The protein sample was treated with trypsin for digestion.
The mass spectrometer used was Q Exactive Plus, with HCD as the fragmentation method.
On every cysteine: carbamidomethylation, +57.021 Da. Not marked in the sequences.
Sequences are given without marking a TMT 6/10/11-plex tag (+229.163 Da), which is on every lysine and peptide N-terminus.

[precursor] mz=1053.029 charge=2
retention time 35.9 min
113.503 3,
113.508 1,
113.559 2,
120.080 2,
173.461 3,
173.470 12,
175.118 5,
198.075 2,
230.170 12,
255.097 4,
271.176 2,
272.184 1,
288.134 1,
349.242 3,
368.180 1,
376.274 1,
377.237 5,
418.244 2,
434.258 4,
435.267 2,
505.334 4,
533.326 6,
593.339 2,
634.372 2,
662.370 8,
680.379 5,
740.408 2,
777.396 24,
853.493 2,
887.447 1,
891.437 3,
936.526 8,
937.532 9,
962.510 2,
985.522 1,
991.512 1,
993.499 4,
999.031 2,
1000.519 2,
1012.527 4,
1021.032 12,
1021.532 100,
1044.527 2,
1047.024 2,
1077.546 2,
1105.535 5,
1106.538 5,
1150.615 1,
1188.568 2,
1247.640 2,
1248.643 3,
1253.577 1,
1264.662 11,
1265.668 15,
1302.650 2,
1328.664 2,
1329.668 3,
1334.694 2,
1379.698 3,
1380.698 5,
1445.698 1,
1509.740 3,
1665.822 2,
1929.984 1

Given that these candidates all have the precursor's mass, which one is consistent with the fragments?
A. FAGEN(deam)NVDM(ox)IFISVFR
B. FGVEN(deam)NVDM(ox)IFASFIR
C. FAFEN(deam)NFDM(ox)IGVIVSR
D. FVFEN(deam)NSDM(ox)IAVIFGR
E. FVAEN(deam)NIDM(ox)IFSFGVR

Choice B (FGVEN(deam)NVDM(ox)IFASFIR). Per candidate, the matched b and y ions number 2 for A, 14 for B, 2 for C, 2 for D and 2 for E.

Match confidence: 0.99
Fragment ions: 175.118 y1 +R | 435.267 y3 +FI | 593.339 y5 +AS | 740.408 y6 +F | 853.493 y7 +I | 1000.519 y8 +M(ox) | 1328.664 y11 +NVD | 377.237 b1 +F | 434.258 b2 +G | 533.326 b3 +V | 662.370 b4 +E | 777.396 b5 +N(deam) | 891.437 b6 +N | 1105.535 b8 +VD | 271.176 y2-NH3 | 418.244 y3-NH3 | 936.526 y8-CH4SO | 1150.615 y10-CH4SO | 1264.662 y11-CH4SO | 1379.698 y12-CH4SO | 1188.568 b9-CH4SO | 349.242 a1 | 505.334 a3 | 634.372 a4 | 1021.032 p-CH4SO++ | 120.080 immonium F | 230.170 intact tag | 937.532 y8-CH4SO iso1 | 1106.538 b8 iso1 | 1265.668 y11-CH4SO iso1